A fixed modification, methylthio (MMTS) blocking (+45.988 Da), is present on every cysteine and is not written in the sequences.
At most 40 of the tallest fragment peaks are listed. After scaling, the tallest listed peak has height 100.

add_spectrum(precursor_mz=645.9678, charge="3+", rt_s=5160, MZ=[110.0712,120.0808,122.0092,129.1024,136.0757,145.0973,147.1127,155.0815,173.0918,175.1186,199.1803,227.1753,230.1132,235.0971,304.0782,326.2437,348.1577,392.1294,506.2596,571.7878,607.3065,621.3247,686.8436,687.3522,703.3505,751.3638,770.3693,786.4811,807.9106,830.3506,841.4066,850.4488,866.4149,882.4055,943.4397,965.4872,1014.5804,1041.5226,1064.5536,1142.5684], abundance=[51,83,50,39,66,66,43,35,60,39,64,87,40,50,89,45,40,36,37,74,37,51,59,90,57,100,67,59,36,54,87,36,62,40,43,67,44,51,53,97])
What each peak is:
- 110.07: imm. H
- 136.08: imm. Y
- 145.10: a2
- 155.08: b2-H2O
- 173.09: b2
- 175.12: y1
- 304.08: b3-H2O
- 392.13: int CIE
- 506.26: y4
- 571.79: y10++
- 607.31: y5
- 621.32: y11++
- 686.84: y12++
- 751.36: y13++
- 770.37: y6
- 807.91: y14++
- 841.41: y7
- 882.41: y15++
- 1041.52: y9
- 1142.57: y10
Match: ATCIEMVTSLAYTHHGR
Confidence in the match: 0.99
Lower-ranked matches: n/a
Monoisotopic mass: 1934.8801 Da; Mass error: +0.8 ppm; Bonds covered: 12 of 16; Protein match: 26S proteasome non-ATPase regulatory subunit 5 (Psmd5, G3V8G2); Residues: 225-241; Species: Rattus norvegicus; Stretches of unproven order: A1-T2, S9-L10, H14-G16

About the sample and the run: The sample was taken from Rattus norvegicus. Experimental condition: strain: BXH6 recombinant inbred; material: liver; genotype: Tuft1 nonsense mutant. Digestion protease: trypsin. These are HCD spectra acquired on Orbitrap Exploris 480.